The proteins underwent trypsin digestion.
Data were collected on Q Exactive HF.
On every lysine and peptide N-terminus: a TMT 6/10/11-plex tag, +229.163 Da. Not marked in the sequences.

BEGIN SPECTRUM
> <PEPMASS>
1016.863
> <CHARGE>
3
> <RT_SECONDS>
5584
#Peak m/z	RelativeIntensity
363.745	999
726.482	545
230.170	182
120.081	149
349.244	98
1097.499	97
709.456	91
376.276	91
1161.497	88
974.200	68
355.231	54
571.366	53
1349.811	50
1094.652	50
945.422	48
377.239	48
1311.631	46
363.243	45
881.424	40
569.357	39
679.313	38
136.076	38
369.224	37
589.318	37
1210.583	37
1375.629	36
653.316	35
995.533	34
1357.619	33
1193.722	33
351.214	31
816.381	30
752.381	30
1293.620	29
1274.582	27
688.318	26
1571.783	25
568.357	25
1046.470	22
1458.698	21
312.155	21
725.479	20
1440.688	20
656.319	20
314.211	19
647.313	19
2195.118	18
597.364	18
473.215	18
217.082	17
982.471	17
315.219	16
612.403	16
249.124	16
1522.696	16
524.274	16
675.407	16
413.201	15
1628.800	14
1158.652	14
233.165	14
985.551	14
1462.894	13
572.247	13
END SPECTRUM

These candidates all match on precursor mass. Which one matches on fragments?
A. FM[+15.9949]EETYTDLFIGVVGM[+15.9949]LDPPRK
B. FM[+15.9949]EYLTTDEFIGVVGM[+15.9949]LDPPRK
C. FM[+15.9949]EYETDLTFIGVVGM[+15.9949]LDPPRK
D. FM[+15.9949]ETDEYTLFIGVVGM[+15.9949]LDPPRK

Result: C, FM[+15.9949]EYETDLTFIGVVGM[+15.9949]LDPPRK. The number of matched b and y ions is 11 for A, 11 for B, 15 for C and 11 for D.

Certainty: very high
Assignments: y4(2+) 363.745 | y4 726.482 | intact tag 230.170 | imm. F 120.081 | a1 349.244 | b7-CH4SO 1097.499 | y4-NH3 709.456 | y1 376.276 | b7 1161.497 | y4-NH3(2+) 355.231 | y11-CH4SO 1349.811 | y8-CH4SO 1094.652 | b5 945.422 | b1 377.239 | b9-CH4SO 1311.631 | b5-CH4SO 881.424 | imm. Y 136.076 | b3-CH4SO 589.318 | b8-CH4SO 1210.583 | b9 1375.629 | b3 653.316 | parent-CH4SO(3+) 995.533 | b9-H2O 1357.619 | y9-CH4SO 1193.722 | int PPR 351.214 | b4 816.381 | b4-CH4SO 752.381 | b8 1274.582 | b11-CH4SO 1571.783 | b6 1046.470 | b10-CH4SO 1458.698 | int TD 217.082 | b6-CH4SO 982.471 | y3(2+) 315.219 | y3-NH3 612.403 | int TF 249.124 | b10 1522.696 | b2 524.274 | b12-CH4SO 1628.800 | y8 1158.652 | y12-CH4SO 1462.894